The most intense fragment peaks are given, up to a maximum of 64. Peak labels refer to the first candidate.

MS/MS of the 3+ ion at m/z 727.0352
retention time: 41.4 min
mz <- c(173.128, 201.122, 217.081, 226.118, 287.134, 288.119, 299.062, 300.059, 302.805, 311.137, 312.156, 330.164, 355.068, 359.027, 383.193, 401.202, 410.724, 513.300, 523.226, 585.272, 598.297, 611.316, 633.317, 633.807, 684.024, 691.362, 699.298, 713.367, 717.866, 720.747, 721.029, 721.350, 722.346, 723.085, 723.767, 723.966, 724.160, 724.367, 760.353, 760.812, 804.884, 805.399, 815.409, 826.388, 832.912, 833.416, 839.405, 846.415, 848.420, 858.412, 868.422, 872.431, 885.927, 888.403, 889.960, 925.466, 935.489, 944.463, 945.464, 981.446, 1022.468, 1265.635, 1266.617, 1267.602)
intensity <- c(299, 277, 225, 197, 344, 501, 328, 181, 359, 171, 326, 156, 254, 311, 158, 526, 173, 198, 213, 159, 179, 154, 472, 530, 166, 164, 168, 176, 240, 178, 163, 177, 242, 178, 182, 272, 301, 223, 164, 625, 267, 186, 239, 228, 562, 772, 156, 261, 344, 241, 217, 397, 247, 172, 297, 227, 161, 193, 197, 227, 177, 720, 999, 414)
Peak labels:
- 1266.617: y12
- 833.416: y17(2+)
- 633.807: y12(2+)
- 401.202: b4
- 288.119: internal SEA
- 287.134: internal GSAA
- 312.156: b3-18
- 173.128: a2
- 889.960: y18(2+)
- 201.122: b2
- 925.466: y19(2+)
- 945.464: y9
- 721.350: precursor-17(3+)
- 721.029: precursor-18(3+)
- 585.272: y11(2+)
- 383.193: b4-18
- 330.164: b3
Proposed sequence: LSEALGSAALPSHSSAISQ[Deamidated]HSK - 0.60 or something else - 0.40
Measured neutral mass: 2178.084 Da

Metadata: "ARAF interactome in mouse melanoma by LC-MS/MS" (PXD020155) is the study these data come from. The sample under study is from Mus musculus. The sample: strain: NRAS-mutated mouse melanoma cells; material: cultured melanoma cells; medium: HAM F-12 with 10% fetal bovine serum; extract: anti-ARAF immunoprecipitation, on-bead tryptic digest. Proteolysis was carried out with trypsin. Instrument: Q Exactive HF-X; fragmentation: HCD.